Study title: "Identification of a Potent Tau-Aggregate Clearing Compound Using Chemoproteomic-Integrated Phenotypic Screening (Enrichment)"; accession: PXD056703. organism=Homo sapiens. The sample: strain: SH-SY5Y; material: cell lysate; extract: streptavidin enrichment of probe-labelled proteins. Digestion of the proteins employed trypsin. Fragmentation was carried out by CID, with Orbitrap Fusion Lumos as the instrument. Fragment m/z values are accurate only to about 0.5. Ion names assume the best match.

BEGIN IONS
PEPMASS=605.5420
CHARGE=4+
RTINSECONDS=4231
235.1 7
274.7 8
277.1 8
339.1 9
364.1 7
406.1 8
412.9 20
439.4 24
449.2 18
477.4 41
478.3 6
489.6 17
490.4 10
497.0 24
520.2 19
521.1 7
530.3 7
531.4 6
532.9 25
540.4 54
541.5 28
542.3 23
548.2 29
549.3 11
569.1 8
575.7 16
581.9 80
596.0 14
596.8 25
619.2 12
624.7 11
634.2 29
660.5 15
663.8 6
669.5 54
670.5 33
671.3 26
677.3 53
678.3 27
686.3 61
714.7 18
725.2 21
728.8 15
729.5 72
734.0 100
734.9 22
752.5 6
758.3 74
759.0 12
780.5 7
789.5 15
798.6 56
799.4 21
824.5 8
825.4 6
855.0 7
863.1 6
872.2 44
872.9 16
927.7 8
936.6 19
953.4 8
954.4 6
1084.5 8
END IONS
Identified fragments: 235.1 = y2+, 274.7 = b5++, 339.1 = b6++, 364.1 = y3+, 412.9 = b7++, 439.4 = y5++, 449.2 = b4+, 477.4 = b8++, 497.0 = y6++, 520.2 = y4+, 521.1 = y4+ isotope, 530.3 = b5-H2O+, 532.9 = b9-H2O++ or y11+++, 540.4 = y7++, 548.2 = b5+, 549.3 = b5+ isotope, 581.9 = y12+++, 624.7 = y13+++, 634.2 = b14+++, 669.5 = y9++, 677.3 = b6+, 678.3 = b6+ isotope, 686.3 = b15+++, 714.7 = b12++, 729.5 = b16+++, 734.0 = y10++, 758.3 = b17+++, 789.5 = y11-H2O++, 798.6 = y11++, 824.5 = b7+, 872.2 = y12++, 936.6 = y13++, 953.4 = b8+, 954.4 = b8+ isotope
Ranked matches:
  HTPLVEFEEEESDK[TMT6plex]RESE	near certain
Modifications: a TMT 6/10/11-plex tag on K14; Molecular formula: C100[13C]4H160N25[15N]O40; Calculated mass: 2418.1390 Da; Mass error: -0.0 ppm; Bonds covered: 13 of 17; From protein: Methylcrotonoyl-CoA carboxylase subunit alpha, mitochondrial (MCCC1, Q96RQ3); Position in protein: 708-725; Organism: Homo sapiens; Observed mass: 2418.139 Da; Residues whose order the peaks leave open: H1-L4